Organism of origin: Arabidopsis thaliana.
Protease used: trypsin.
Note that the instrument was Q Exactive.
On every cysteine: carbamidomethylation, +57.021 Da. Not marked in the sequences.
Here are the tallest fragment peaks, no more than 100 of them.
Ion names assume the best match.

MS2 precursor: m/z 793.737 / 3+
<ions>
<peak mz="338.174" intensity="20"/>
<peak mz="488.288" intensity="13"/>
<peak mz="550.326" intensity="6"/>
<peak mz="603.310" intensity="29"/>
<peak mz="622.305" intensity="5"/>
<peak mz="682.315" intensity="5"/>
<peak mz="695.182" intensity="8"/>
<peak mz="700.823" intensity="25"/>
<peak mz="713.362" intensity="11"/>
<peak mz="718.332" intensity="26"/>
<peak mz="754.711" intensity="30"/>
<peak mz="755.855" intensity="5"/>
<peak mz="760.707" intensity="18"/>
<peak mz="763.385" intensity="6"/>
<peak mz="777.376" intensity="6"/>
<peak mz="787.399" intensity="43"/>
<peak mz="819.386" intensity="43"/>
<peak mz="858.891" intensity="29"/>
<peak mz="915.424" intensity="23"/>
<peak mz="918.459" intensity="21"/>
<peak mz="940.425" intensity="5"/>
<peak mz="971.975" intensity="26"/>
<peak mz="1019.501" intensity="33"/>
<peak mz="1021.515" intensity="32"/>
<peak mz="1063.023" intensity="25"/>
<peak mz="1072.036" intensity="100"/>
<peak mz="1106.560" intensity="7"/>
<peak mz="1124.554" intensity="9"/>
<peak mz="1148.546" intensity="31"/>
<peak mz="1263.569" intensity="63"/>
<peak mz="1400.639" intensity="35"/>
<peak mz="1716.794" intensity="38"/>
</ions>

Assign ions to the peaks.
y19 2+ = 1072.036, y11 = 1263.569, y7 = 819.386, y15 = 1716.794, y12 = 1400.639, y9 = 1019.501, y18 2+ = 1021.515, y10 = 1148.546, y15 2+ = 858.891, y5 = 603.310, y17 2+ = 971.975, y6 = 718.332, y19-H2O 2+ = 1063.023, y12 2+ = 700.823, y16 2+ = 915.424, y8 = 918.459, y20 3+ = 760.707, y4 = 488.288, b5 = 550.326, y13-H2O 2+ = 755.855

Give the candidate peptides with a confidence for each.
VHTVLISTQHDETVTN(deam)DEIAR
ID confidence: 99%